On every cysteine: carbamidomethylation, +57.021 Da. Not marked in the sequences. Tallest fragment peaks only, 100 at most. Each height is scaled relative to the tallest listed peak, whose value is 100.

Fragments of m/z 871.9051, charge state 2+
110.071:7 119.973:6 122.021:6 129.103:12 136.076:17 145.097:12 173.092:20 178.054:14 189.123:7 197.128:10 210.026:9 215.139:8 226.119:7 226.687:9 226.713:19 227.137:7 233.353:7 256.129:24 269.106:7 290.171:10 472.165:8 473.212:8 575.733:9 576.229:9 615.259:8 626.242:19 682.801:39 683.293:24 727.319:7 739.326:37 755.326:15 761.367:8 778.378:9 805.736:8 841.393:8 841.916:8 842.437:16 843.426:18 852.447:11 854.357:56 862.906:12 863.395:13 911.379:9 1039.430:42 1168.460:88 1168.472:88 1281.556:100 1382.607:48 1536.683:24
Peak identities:
110.071 → H immonium
145.097 → int(TA-28)
173.092 → int(TA)
189.123 → y2
197.128 → int(IT-18)
215.139 → int(IT)
269.106 → b2
290.171 → y3
575.733 → b11-18^2
576.229 → b11-17^2
626.242 → b6
682.801 → b13-18^2
683.293 → b13-17^2
727.319 → b14^2
739.326 → b7
854.357 → b8
862.906 → precursor-18^2
863.395 → precursor-17^2
911.379 → b9
1039.430 → b10
1168.472 → b11
1281.556 → b12
1382.607 → b13
1536.683 → b15-18
Likeliest peptide: HMDGGQIDGQEITATAV
Confidence in the match: 0.99
PTMs: none
Calculated mass: 1741.7941 Da
Share of listed intensity explained: 64%

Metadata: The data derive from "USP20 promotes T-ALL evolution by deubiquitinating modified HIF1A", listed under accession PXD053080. Species sampled: Homo sapiens. Recorded for this sample: material: cell lysate immunoprecipitate; genotype: USP20-Flag overexpression; treatment: control IgG pull-down. Digested with trypsin. Note that the instrument was Orbitrap Exploris 480. Note that fragments of known charge are reported as if singly charged.